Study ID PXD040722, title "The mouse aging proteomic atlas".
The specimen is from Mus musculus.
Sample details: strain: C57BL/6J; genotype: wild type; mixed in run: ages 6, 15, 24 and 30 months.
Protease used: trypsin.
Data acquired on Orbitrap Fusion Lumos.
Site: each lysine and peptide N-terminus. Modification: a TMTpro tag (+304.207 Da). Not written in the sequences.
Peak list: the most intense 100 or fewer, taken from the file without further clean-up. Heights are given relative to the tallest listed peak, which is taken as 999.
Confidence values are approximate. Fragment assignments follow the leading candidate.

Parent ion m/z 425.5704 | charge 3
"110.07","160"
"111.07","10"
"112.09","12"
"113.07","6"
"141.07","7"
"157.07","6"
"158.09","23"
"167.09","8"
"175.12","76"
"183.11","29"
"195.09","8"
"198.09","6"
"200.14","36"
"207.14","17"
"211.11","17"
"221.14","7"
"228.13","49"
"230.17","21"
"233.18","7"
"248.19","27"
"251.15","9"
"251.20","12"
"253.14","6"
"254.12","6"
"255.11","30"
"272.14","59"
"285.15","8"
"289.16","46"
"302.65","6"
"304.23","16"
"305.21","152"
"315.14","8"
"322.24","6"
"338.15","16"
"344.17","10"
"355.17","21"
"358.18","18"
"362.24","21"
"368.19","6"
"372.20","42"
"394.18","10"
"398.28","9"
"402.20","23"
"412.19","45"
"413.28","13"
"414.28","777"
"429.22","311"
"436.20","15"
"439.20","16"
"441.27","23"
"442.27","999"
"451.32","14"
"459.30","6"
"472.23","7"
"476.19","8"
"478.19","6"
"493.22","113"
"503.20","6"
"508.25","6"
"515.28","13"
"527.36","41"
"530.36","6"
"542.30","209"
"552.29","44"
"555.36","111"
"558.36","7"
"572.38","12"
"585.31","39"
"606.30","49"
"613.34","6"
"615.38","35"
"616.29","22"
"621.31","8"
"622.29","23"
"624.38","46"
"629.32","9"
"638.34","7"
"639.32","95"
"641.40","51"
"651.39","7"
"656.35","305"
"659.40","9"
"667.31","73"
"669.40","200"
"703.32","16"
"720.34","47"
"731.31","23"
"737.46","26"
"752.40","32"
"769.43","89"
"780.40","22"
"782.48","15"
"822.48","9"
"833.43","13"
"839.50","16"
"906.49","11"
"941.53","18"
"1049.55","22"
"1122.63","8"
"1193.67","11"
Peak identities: y1 +R = 175.12, y2 +N = 289.16, y3 +M[Oxidation] = 436.20, y4 +G = 493.22, y5 +L = 606.30, y6 +N = 720.34, y7 +L = 833.43, b1 +H = 442.27, b2 +L = 555.36, b3 +N = 669.40, b4 +L = 782.48, b5 +G = 839.50, y1-NH3 = 158.09, y2-NH3 = 272.14, y3-CH4SO = 372.20, y4-CH4SO = 429.22, y4-NH3 = 476.19, y5-CH4SO = 542.30, y6-CH4SO = 656.35, y6-NH3 = 703.32, y7-CH4SO = 769.43, b3-H2O = 651.39, b5-NH3 = 822.48, a1 = 414.28, a2 = 527.36, a3 = 641.40, int(LN-CO) = 200.14, int(LN) = 228.13, int(NLG) = 285.15, imm. H = 110.07, imm. R-NH3 = 112.09, tag ion = 305.21
Suggested sequence: HLNLGM[Oxidation]NR
Estimated confidence: 99%
Molecular formula: C47[13C]7H92N16[15N]2O15S
Bonds covered: 7 of 7
Source protein: Ras suppressor protein 1 (Rsu1, Q01730)
Protein positions: 90-97
Organism: Mus musculus
Precursor neutral mass: 1273.689 Da
Order taken from the database: none